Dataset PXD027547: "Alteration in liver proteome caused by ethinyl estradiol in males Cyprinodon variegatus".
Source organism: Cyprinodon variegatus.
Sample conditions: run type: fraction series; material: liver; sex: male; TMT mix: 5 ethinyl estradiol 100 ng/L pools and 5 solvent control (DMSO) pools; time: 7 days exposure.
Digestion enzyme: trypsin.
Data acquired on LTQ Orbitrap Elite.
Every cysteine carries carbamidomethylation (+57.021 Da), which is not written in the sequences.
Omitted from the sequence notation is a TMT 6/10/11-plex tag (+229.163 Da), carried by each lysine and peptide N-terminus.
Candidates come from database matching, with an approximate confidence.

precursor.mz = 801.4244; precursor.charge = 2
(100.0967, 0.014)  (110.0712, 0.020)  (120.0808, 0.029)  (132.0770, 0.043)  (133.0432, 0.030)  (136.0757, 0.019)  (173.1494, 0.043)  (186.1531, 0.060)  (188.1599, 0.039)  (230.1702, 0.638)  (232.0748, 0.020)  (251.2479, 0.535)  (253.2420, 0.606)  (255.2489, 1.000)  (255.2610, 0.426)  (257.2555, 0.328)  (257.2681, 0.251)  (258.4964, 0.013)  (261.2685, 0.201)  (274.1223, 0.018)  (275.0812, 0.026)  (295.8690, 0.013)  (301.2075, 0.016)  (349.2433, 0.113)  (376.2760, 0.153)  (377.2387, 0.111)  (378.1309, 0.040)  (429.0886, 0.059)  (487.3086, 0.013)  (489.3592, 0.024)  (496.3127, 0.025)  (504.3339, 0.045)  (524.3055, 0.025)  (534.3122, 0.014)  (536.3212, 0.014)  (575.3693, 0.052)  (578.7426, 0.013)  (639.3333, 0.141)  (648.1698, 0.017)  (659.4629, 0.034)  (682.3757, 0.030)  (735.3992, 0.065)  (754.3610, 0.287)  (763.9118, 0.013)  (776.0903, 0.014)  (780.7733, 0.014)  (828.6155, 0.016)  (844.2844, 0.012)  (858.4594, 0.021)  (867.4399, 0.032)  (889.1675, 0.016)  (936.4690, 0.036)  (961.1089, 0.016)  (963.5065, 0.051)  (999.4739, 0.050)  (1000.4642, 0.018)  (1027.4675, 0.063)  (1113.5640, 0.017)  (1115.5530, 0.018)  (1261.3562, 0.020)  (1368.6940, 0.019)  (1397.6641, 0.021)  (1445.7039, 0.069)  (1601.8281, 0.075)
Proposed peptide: FFDDLCAQK
P(correct): 99%
Modifications: only the fixed ones
Chemical formula: C67[13C]8H114N14[15N]2O20S
Precursor mass error: +1.1 ppm
Matched intensity: 32%
Bond coverage: 8 of 8
Precursor neutral mass: 1600.834 Da
Residues the ladder does not order: none
Matched peaks: 230.17 (cleaved tag), 754.36 (b4), 376.28 (y1), 639.33 (b3), 349.24 (a1), 377.24 (b1), 1601.83 (parent), 735.40 (y4), 1027.47 (b6), 575.37 (y3), 963.51 (y6), 999.47 (a6), 504.33 (y2), 867.44 (b5), 133.04 (C(cam) immonium), 120.08 (F immonium), 496.31 (a2), 524.31 (b2), 487.31 (y2-NH3)